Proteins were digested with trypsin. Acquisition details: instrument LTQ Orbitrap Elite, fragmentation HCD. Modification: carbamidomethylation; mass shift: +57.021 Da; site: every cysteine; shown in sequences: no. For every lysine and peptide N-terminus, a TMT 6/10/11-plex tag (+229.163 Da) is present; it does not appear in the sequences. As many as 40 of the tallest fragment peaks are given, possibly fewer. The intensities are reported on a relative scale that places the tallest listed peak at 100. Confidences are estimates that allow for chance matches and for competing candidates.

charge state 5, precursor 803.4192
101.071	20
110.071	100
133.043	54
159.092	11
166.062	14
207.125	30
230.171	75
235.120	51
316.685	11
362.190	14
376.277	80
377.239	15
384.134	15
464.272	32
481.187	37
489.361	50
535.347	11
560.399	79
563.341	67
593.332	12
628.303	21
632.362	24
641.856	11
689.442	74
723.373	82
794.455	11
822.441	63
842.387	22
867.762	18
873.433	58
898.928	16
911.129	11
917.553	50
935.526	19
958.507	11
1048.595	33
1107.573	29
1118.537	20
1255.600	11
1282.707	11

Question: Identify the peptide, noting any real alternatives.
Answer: FSVCVLGDQQHCDEAKAVDIPHMDIEALK (prob. 99%)

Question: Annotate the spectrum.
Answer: [(101.071, "imm(Q)"), (110.071, "imm(H)"), (133.043, "imm(C(cam))"), (207.125, "int. PH-CO"), (230.171, "tag ion"), (235.120, "int. PH"), (376.277, "y1"), (377.239, "b1"), (384.134, "int. HMD"), (464.272, "b2"), (481.187, "int. PHMD"), (489.361, "y2"), (535.347, "a3"), (560.399, "y3"), (563.341, "b3"), (593.332, "y8(2+)"), (641.856, "y9(2+)"), (689.442, "y4"), (723.373, "b4"), (822.441, "b5"), (873.433, "b19(3+)"), (911.129, "b20(3+)"), (917.553, "y6"), (935.526, "b6"), (1048.595, "y7"), (1107.573, "b8"), (1282.707, "y9")]

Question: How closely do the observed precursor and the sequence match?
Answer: m/z (calc) = 803.4166; error = +3.3 ppm.

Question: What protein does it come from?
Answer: Ribosomal protein (Rpl10a, Q5XJF6), residues 63 to 91.

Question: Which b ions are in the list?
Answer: b1, b2, b3, b4, b5, b6, b8, b19 and b20.

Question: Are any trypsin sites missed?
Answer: 1 missed: after K16.